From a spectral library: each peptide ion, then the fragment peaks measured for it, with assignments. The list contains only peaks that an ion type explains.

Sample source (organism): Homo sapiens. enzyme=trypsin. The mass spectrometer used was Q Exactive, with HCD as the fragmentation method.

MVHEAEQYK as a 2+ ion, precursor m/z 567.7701
129.103   70.7% y1-18
130.087   24.9% y1-17
136.077   100.0% imm(Y)
147.114   40.6% y1
203.123   34.2% a2
310.178   12.9% y2
368.179   19.4% b3
452.714   91.6% y7^2
502.250   10.6% y8^2
502.753   10.8% y8^2+i
638.319   19.2% y5
767.362   37.3% y6
904.419   31.1% y7
Match confidence: 0.99

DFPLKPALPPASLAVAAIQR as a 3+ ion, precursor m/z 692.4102
175.120   35.5% y1
235.110   54.6% a2
242.153   20.2% int(AVA)
263.105   21.2% b2
266.152   21.3% int(PPA)
282.184   19.1% int(PAL)
339.243   19.1% int(PLK)
487.302   51.1% y4
558.340   75.8% y5
597.360   89.9% y12^2
620.418   82.4% int(PLKPAL)
657.409   94.0% y6
728.447   100.0% y7
882.515   84.3% b8
928.571   43.1% y9
999.597   19.7% y10
1096.662   50.0% y11
Match confidence: 0.99

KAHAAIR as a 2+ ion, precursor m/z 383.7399
84.081   100.0% imm(K-17)
86.097   13.8% imm(L/I)
101.108   7.1% a1
110.072   88.2% imm(H)
112.088   4.8% imm(R-17)
157.110   6.2% y1-18
175.120   24.3% y1
183.115   4.3% b2-17
200.141   6.5% b2
284.173   98.3% y5^2
319.692   23.9% y6^2
337.201   4.4% b3
359.243   12.1% y3
375.227   21.4% prec-17^2
430.283   37.7% y4
567.339   36.2% y5
638.375   44.7% y6
Match confidence: 0.99